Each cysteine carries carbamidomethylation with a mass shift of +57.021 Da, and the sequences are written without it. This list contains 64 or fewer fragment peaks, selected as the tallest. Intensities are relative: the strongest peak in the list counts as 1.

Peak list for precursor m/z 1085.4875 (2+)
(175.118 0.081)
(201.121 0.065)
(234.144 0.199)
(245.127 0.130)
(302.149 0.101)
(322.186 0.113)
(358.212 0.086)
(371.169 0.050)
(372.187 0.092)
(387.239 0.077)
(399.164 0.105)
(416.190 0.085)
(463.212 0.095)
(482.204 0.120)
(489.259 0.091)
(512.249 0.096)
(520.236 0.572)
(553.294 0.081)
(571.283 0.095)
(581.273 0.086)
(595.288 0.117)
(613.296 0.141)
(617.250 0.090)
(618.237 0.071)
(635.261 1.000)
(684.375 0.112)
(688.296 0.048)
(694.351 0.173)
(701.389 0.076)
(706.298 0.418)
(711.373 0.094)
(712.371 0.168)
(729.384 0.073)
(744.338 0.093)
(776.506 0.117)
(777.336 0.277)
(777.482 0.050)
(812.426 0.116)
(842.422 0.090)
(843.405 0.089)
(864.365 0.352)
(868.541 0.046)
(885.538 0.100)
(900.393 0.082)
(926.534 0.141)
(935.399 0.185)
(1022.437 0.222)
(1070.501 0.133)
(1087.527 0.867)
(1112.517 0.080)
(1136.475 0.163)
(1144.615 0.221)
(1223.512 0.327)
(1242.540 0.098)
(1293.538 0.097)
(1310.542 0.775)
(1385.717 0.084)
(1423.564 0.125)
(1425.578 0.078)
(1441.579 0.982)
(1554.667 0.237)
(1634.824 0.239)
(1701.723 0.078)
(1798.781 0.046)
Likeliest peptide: VTNGPFIMSSNSASAAN[+0.9840]GNDSK
Est. probability: 99%
Mods: deamidation on N17 | Chemical formula: C88H140N26O36S | Precursor error: -1.8 ppm | Organism: Homo sapiens
Peak annotations: b2 at 201.121, y2 at 234.144, int PF at 245.127, int GPF at 302.149, int PFI at 358.212, b4 at 372.187, int NGPF at 416.190, y4 at 463.212, y5 at 520.236, y6-H2O at 617.250, y6-NH3 at 618.237, y6 at 635.261, y7-H2O at 688.296, y7 at 706.298, b7-H2O at 711.373, b7-NH3 at 712.371, b7 at 729.384, y8 at 777.336, b8-H2O at 842.422, b8-NH3 at 843.405, y9 at 864.365, y10 at 935.399, y11 at 1022.437, y12 at 1136.475, y13 at 1223.512, y14 at 1310.542, y15-H2O at 1423.564, y15 at 1441.579, y16 at 1554.667, y17 at 1701.723, y18 at 1798.781

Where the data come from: The specimen is from Homo sapiens. Experimental condition: strain: K562; treatment: none (nuclear proteome); extract: nuclear extract, FASP digest; method: label-free, SAX fractionation; fraction: SAX pH 11. For these spectra the fragmentation method was HCD.